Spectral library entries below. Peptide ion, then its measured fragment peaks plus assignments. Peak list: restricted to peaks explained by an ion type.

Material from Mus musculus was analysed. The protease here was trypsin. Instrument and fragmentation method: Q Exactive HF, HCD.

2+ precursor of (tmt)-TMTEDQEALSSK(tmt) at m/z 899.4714
- (230.17 100) (intact tag)
- (303.22 5) (a1)
- (331.22 25) (b1)
- (373.13 3) (int(EDQ))
- (376.27 21) (y1)
- (434.26 4) (a2)
- (462.26 19) (b2)
- (463.31 18) (y2)
- (550.34 22) (y3)
- (663.42 13) (y4)
- (664.35 3) (a4)
- (692.35 12) (b4)
- (734.46 15) (y5)
- (807.38 43) (b5)
- (907.44 5) (a6)
- (935.43 10) (b6)
- (973.55 3) (y7-H2O)
- (974.53 4) (y7-NH3)
- (1064.47 26) (b7)
- (1135.51 12) (b8)
- (1248.61 3) (b9)
Confidence in the match: 0.99